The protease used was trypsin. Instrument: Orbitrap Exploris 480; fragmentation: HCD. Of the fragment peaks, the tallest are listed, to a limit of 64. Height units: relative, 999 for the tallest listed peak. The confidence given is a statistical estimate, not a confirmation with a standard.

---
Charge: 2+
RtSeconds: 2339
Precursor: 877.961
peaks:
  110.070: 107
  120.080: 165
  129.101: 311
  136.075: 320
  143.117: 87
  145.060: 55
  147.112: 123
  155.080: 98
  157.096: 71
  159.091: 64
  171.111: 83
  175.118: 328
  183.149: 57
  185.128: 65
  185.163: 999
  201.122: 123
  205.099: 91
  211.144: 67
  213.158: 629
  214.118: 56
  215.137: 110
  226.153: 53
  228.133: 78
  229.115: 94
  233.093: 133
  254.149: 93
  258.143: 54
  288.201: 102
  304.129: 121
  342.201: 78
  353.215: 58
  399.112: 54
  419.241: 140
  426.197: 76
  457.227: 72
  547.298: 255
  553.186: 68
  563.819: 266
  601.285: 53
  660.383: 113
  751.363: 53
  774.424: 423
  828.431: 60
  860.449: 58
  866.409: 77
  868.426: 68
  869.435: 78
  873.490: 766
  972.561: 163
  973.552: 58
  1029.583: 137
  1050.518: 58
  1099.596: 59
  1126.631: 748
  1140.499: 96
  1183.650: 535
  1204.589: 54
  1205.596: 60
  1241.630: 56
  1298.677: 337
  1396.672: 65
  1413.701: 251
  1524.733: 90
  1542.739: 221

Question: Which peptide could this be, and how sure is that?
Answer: LVEDN(+0.98)GPGVVNIQMIR [confident]

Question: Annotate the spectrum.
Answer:
129.10  int(GV-CO)
155.08  int(GP)
157.10  int(GV)
175.12  y(1)
185.16  a(2)
201.12  int(VE-CO)
213.16  b(2)
214.12  int(VN)
228.13  int(NI)
229.12  int(VE)
254.15  int(PGV)
288.20  y(2)
342.20  b(3)
353.22  int(PGVV)
419.24  y(3)
457.23  b(4)
547.30  y(4)
563.82  y(10)^2
660.38  y(5)
774.42  y(6)
869.44  precursor-NH3^2
873.49  y(7)
972.56  y(8)
1029.58  y(9)
1126.63  y(10)
1183.65  y(11)
1298.68  y(12)
1396.67  y(13)-NH3
1413.70  y(13)
1524.73  y(14)-H2O
1542.74  y(14)

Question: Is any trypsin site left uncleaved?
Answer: None present.

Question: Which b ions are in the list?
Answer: b2, b3 and b4.

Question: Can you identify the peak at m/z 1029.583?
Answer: At m/z 1029.583 the ion is y(9), which denotes the last 9 residues (GVVNIQMIR), charge 1+.

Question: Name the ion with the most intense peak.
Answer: m/z 185.163 is identified as a(2), representing the first 2 residues (LV), charge 1+, minus CO.